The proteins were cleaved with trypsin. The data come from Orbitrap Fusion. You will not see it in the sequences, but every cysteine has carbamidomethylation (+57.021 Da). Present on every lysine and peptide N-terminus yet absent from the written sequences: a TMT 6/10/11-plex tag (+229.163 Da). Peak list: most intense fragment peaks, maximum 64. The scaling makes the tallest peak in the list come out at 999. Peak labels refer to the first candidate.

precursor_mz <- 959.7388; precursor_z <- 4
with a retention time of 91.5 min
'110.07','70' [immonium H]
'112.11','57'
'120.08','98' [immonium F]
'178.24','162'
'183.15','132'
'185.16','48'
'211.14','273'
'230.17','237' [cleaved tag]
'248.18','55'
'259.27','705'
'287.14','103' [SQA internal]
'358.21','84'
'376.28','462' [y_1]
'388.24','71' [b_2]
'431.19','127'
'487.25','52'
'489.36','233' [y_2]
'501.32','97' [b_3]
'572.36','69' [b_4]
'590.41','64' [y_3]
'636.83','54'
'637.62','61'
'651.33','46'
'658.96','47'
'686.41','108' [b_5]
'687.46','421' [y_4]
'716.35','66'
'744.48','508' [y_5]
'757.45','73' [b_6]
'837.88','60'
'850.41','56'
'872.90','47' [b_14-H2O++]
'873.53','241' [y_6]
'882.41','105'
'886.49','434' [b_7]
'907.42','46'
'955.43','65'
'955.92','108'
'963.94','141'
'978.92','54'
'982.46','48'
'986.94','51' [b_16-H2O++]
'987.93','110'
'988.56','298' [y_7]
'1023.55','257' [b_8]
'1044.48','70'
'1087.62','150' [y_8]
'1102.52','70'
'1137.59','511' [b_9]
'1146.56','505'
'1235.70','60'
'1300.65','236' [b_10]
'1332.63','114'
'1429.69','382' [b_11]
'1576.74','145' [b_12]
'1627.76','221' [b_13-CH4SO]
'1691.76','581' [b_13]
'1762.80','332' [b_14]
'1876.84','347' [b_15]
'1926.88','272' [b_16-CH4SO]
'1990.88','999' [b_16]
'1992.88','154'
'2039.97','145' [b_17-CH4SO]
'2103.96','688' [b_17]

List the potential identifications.
SAIANAEHNYEM(+15.99)DANNLVISQAFVDEGPTLK [near certain, 99%]

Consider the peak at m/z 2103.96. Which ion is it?
The peak at m/z 2103.96 is the ion b_17, which here means the first 17 residues (SAIANAEHNYEMDANNL), charge 1+.

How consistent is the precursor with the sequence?
The m/z should be 959.7358 in theory, so the error is +3.1 ppm.

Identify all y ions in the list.
y1, y2, y3, y4, y5, y6, y7 and y8.